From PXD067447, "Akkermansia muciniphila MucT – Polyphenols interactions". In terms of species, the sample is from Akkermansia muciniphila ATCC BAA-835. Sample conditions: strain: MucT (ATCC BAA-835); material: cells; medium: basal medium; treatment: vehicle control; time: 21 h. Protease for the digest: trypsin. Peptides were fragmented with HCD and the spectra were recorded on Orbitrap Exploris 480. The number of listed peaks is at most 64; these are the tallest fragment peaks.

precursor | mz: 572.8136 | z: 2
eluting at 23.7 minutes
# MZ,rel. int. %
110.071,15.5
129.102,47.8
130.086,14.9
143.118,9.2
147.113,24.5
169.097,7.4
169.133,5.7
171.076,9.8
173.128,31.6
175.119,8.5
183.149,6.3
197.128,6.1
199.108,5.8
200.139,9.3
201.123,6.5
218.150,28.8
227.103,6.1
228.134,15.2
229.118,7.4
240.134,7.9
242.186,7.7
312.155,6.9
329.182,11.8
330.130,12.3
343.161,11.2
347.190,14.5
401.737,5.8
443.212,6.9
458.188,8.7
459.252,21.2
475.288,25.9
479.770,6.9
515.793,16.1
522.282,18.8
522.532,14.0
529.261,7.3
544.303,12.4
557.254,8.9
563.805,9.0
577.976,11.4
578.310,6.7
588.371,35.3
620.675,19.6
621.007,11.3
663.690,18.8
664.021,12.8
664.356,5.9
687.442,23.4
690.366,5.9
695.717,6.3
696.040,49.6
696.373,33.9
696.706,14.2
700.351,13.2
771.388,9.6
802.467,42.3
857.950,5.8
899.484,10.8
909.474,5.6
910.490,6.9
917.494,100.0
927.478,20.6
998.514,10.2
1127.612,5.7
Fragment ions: y1+ +K (147.113) | y2+ +A (218.150) | y3+ +E (347.190) | y4+ +K (475.288) | y5+ +L (588.371) | y6+ +V (687.442) | y7+ +D (802.467) | y7++ (401.737) | y8+ +D (917.494) | y8++ (459.252) | y9++ +I (515.793) | y10++ +G (544.303) | b3+ +GGI (228.134) | b4+ +D (343.161) | b5+ +D (458.188) | b6+ +V (557.254) | b9+ +LKE (927.478) | b10+ +A (998.514) | y1-H2O+ (129.102) | y1-NH3+ (130.086) | y2-NH3+ (201.123) | y3-H2O+ (329.182) | y8-H2O+ (899.484) | b9-H2O+ (909.474) | a3+ (200.139) | a6+ (529.261) | prec-H2O++ (563.805) | int. ID (229.118) | int. LK (242.186) | int. DDV (330.130) | int. IDDV (443.212)
Best candidate: GGIDDVLKEAK
Match confidence: 0.99
Could also be: none found
Chemical formula: C49H85N13O18
Calculated mass: 1143.6136 Da
Cleavages seen: 10 of 10
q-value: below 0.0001
Protein match: ATP synthase subunit beta (atpD, B2UNX4)
Neutral mass: 1143.613 Da
Stretches of unproven order: none